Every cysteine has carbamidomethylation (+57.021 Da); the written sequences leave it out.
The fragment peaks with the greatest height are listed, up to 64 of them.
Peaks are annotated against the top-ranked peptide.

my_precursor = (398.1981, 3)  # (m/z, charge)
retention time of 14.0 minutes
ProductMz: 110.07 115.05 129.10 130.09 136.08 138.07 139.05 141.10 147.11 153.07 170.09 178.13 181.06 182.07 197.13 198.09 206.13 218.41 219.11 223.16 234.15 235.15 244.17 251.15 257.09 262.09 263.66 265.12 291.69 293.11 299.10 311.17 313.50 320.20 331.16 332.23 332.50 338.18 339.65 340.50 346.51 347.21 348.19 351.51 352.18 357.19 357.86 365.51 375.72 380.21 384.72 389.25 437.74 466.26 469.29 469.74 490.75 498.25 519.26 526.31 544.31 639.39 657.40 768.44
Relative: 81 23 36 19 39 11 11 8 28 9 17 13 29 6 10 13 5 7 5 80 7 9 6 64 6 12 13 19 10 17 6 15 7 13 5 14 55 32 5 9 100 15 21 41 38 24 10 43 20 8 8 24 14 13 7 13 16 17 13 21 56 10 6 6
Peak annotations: 147.11 [y1] | 389.25 [y2] | 526.31 [y3] | 263.66 [y3(2+)] | 639.39 [y4] | 320.20 [y4(2+)] | 768.44 [y5] | 384.72 [y5(2+)] | 466.26 [y6(2+)] | 311.17 [y6(3+)] | 262.09 [b2] | 129.10 [y1-18] | 130.09 [y1-17] | 375.72 [y5-18(2+)] | 198.09 [b2-64] | 110.07 [imm. H] | 136.08 [imm. Y]
Candidate peptides:
- NM(ox)YELHK(gg)K (near certain, 99%)
Calculated mass: 1191.5706 Da
Mass error: +1.5 ppm
Explained intensity: 28%
Backbone bonds with an ion: 6 of 7
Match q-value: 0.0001
Protein's organism: Homo sapiens
Order not fixed by the main ion series: N1-M2

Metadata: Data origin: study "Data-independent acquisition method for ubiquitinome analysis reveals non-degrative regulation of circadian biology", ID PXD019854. The biological source of the sample is Homo sapiens. Proteins were digested with trypsin. Run on Q Exactive, fragmented with HCD.